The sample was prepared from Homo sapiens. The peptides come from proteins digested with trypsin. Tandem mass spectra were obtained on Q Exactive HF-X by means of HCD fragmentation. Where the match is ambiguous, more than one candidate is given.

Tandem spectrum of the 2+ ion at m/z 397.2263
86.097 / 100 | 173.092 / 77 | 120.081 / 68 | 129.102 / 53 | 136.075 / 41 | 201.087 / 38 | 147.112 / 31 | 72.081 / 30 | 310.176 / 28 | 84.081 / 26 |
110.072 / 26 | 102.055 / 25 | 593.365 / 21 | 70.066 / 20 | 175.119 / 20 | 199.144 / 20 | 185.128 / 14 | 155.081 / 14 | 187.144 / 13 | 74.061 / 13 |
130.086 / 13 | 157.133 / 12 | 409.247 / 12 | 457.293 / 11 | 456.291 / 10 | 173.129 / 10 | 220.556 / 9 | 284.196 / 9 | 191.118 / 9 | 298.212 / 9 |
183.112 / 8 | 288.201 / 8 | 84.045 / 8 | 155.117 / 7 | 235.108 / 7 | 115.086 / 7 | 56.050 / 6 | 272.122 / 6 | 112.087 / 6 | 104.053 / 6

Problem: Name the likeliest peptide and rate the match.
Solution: {"AEAIVYK": "confident, 99%"}

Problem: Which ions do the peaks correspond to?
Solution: 147.11 y1 +K, 310.18 y2 +Y, 409.25 y3 +V, 593.37 y5 +AI, 201.09 b2 +AE, 272.12 b3 +A, 129.10 y1-H2O, 130.09 y1-NH3, 173.09 a2, 157.13 int(AI-CO), 185.13 int(AI), 284.20 int(AIV), 72.08 immonium V, 84.05 immonium E-H2O, 84.08 immonium K-NH3, 86.10 immonium L/I, 102.06 immonium E, 136.08 immonium Y

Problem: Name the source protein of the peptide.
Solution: Small ribosomal subunit protein uS9m (MRPS9, P82933), residues 281 to 287.

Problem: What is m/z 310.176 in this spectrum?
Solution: m/z 310.176 corresponds to y2, i.e. the last 2 residues (YK), charge 1+.

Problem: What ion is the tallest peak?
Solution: m/z 86.097 is labelled immonium L/I, which refers to the immonium ion of leucine or isoleucine.

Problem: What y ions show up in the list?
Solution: y1, y2, y3 and y5.